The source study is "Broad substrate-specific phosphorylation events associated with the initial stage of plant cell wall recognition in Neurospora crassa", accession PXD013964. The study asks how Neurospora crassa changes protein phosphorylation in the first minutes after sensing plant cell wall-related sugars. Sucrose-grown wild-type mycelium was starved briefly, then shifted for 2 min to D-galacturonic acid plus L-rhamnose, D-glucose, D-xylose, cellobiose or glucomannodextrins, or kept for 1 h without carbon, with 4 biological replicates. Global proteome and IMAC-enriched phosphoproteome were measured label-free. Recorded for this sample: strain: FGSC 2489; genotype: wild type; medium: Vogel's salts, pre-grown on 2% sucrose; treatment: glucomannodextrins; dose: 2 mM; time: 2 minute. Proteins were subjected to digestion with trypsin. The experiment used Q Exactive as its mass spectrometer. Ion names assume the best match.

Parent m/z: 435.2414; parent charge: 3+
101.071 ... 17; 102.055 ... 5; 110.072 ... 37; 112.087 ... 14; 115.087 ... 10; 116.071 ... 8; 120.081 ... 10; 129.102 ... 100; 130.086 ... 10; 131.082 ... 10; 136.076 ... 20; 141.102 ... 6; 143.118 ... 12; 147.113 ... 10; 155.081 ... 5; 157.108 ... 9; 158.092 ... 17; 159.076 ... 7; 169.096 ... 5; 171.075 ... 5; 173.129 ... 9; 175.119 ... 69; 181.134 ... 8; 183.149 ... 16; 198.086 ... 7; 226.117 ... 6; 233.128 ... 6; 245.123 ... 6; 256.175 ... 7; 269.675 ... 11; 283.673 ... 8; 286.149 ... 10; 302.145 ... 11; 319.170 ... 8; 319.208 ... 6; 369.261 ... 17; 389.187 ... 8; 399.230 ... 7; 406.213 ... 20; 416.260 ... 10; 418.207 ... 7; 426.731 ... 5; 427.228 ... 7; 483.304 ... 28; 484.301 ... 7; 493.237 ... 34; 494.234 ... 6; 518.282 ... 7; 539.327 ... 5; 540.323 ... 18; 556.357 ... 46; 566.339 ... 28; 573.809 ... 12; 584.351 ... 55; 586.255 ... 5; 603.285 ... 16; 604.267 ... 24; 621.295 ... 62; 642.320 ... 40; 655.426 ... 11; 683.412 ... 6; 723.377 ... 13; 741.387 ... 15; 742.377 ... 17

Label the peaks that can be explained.
175.119 (y1+), 319.170 (y3+), 493.237 (y5+), 621.295 (y6+), 256.175 (b2+), 369.261 (b3+), 483.304 (b4+), 584.351 (b5+), 157.108 (y1-H2O+), 158.092 (y1-NH3+), 245.123 (y2-NH3+), 302.145 (y3-NH3+), 603.285 (y6-H2O+), 604.267 (y6-NH3+), 120.081 (b2-NH3++), 566.339 (b5-H2O+), 283.673 (b5-H2O++), 556.357 (a5+), 101.071 (imm. Q), 112.087 (imm. R-NH3)

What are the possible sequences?
RVLNTVQSSGSR
Chance of being right: 0.99

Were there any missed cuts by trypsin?
Missed sites: 1, after R1.

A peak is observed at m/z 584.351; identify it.
The ion at m/z 584.351 is b5+, corresponding to the first 5 residues (RVLNT), charge 1+.

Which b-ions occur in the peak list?
b2, b3, b4 and b5.